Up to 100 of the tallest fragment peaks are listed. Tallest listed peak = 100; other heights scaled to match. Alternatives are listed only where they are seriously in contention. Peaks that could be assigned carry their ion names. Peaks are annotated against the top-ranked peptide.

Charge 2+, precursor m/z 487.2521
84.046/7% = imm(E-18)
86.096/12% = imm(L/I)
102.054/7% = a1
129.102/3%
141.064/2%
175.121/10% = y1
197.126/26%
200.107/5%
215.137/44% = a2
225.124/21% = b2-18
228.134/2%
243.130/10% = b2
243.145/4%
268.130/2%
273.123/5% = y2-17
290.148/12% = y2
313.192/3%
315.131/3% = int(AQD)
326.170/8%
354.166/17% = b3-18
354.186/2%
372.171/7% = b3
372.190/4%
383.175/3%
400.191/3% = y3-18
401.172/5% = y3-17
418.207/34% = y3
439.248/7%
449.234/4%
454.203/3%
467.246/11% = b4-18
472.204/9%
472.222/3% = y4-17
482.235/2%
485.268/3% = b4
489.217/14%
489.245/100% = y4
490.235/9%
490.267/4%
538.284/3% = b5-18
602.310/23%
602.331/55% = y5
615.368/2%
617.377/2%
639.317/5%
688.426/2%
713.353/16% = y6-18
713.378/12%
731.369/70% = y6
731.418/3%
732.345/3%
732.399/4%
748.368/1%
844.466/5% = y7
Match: ELEIAQDR (firm, 99%)
PTMs: none; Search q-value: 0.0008; From protein: Nucleoprotein TPR (TPR, P12270); Location: 98-105; Residues whose order the peaks leave open: none

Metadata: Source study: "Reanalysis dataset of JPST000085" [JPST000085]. The sample under study is from Homo sapiens. Recorded for this sample: strain: 585A1 induced pluripotent stem cell line; material: cells. Enzymatic digestion was performed using trypsin. Mass spectrometer: TripleTOF 5600.